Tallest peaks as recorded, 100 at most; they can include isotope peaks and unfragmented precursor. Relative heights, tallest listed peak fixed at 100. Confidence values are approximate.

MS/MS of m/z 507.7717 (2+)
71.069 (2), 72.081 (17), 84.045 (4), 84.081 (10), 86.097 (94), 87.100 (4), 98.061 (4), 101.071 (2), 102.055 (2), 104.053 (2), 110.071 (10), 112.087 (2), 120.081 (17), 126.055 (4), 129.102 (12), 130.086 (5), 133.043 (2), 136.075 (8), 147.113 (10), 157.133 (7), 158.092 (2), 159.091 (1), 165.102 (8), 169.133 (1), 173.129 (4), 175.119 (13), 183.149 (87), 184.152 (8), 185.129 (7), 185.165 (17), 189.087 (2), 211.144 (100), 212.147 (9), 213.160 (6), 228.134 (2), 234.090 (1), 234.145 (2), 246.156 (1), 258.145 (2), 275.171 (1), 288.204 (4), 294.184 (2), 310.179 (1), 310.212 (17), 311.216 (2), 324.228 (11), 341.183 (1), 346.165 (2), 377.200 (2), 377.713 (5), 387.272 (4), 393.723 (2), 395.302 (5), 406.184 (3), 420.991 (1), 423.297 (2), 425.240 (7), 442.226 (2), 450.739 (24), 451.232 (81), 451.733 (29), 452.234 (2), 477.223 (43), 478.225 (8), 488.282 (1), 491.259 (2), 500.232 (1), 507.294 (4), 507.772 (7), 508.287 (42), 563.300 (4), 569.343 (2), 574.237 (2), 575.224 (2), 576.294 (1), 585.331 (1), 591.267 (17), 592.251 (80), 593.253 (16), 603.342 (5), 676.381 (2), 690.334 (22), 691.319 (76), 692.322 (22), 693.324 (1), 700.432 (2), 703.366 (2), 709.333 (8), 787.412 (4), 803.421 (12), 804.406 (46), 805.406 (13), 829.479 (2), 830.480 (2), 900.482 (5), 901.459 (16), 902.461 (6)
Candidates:
- IPLVN[Deamidated]AC[Carbamidomethyl]AR (almost certain, 99%)
Modifications: deamidation on N5 and carbamidomethylation on C7
Chemical formula: C43H75N13O13S
Calculated monoisotopic mass: 1013.5328 Da
Protein: Sorbitol dehydrogenase (NEZAVI_LOCUS14826, A0A9P0MX59)
Taxon: Nezara viridula
Stretches of unproven order: none
Matched peaks: immonium V at 72.081; immonium L/I at 86.097; immonium L/I 13C at 87.100; immonium R-NH3 at 112.087; immonium C(cam) at 133.043; y1-NH3+ at 158.092; y1+ at 175.119; a2+ at 183.149; a2+ 13C at 184.152; internal LV-CO at 185.165; b2+ at 211.144; b2+ 13C at 212.147; internal LV at 213.160; y2+ at 246.156; internal PLV at 310.212; internal PLV 13C at 311.216; b3+ at 324.228; y6++ at 346.165; a4+ at 395.302; y3+ at 406.184; b4+ at 423.297; internal PLVN[Deamidated] at 425.240; y8++ at 451.232; y8++ 13C at 451.733; y8++ 13C2 at 452.234; y4+ at 477.223; y4+ 13C at 478.225; precursor++ at 507.772; y5-NH3+ at 575.224; y5+ at 592.251; y5+ 13C at 593.253; y6+ at 691.319; y6+ 13C at 692.322; y6+ 13C2 at 693.324; y7+ at 804.406; y7+ 13C at 805.406; y8+ at 901.459; y8+ 13C at 902.461

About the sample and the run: Material from Nezara viridula was analysed. Sample details: material: salivary glands; sex and stage: mature female; extract: soluble protein extract, trypsin digest. Proteins were proteolysed with trypsin. Data were collected on Q Exactive Plus.